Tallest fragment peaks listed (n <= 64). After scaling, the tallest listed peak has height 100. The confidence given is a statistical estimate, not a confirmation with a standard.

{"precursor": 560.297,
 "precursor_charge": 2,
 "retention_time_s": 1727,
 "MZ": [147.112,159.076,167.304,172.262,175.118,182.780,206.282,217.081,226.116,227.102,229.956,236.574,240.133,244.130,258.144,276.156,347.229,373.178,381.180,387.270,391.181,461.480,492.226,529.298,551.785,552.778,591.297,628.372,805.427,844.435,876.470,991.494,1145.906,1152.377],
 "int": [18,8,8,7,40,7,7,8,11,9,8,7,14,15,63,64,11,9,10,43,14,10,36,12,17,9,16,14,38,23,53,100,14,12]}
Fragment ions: {"y1": 147.112, "y2": 276.156, "y3": 391.181, "y4": 492.226, "y5": 591.297, "y7": 805.427, "y8": 876.470, "y9": 991.494, "b2": 244.130, "b5": 529.298, "b6": 628.372, "b8": 844.435, "y2-H2O": 258.144, "y3-H2O": 373.178, "b2-H2O": 226.116, "b2-NH3": 227.102, "parent-NH3^2": 551.785, "internal-TD": 217.081}
Hits:
1) KDATIVTDEK [99%]
Formula: C47H82N12O19 | Theoretical neutral mass: 1118.5819 Da | Intensity explained: 71% | Bonds covered: 8 of 9 | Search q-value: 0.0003 | Neutral mass: 1118.579 Da

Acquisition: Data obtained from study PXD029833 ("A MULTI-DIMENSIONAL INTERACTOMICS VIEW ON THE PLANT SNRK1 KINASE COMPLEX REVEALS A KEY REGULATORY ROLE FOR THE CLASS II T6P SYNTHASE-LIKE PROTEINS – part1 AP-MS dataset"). The specimen is from Arabidopsis thaliana. Enzyme: trypsin.